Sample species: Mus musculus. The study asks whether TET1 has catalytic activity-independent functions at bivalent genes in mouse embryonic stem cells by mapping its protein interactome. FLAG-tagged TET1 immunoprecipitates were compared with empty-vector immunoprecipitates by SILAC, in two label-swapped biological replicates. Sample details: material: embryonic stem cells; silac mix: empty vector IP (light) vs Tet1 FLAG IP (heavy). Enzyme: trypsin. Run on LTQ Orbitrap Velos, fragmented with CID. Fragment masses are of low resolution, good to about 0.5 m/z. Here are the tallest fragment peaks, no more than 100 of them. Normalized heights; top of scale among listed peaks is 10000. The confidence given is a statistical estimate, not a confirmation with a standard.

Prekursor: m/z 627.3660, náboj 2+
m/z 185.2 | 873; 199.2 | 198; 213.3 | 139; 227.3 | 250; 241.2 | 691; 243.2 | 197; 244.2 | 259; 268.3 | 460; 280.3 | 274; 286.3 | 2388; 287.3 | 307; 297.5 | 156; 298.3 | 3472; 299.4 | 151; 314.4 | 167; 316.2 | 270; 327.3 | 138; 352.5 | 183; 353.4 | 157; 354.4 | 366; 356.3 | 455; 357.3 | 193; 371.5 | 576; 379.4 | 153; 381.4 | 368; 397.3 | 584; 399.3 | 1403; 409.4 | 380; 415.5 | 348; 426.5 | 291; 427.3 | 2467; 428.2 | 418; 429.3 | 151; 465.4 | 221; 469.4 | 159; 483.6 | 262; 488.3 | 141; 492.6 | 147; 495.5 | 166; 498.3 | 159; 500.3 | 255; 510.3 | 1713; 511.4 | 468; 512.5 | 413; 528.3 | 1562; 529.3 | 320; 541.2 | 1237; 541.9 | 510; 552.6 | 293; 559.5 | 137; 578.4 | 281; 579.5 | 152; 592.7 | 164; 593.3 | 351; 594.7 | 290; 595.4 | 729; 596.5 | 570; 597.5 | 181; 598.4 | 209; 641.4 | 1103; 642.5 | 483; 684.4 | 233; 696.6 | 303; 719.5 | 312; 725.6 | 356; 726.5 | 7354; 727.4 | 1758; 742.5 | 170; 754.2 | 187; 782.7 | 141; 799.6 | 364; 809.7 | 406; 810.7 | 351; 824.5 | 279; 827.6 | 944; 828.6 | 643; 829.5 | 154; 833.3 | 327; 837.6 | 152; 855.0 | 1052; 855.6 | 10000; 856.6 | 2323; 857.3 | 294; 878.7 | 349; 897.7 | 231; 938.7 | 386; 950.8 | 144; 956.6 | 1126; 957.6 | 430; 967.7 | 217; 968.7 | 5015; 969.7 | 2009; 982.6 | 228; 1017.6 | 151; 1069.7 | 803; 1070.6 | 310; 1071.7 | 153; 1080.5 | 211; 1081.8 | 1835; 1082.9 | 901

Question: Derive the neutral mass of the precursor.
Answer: In daltons, 1252.717, from (m/z − 1.00728) × 2.

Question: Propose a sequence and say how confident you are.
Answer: TALLELWELR[+10.0083]
Estimated probability: 0.99

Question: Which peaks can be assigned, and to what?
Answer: y_1 = 185.2 | b_3-H2O = 268.3 | y_2-H2O = 280.3 | b_3 = 286.3 | y_2 = 298.3 | b_4-H2O = 381.4 | b_4 = 399.3 | y_3-H2O = 409.4 | y_3 = 427.3 | y_3 13C = 428.2 | b_5-H2O = 510.3 | b_5-H2O 13C = 511.4 | b_5 = 528.3 | b_5 13C = 529.3 | y_4-H2O = 595.4 | b_6 = 641.4 | b_6 13C = 642.5 | y_5 = 726.5 | y_5 13C = 727.4 | a_7 = 799.6 | b_7 = 827.6 | b_7 13C = 828.6 | y_6 = 855.6 | y_6 13C = 856.6 | b_8-H2O = 938.7 | b_8 = 956.6 | b_8 13C = 957.6 | y_7 = 968.7 | y_7 13C = 969.7 | b_9 = 1069.7 | b_9 13C = 1070.6 | y_8 = 1081.8 | y_8 13C = 1082.9

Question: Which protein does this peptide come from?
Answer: Spectrin alpha chain, non-erythrocytic 1 (Sptan1, P16546), residues 450 to 459.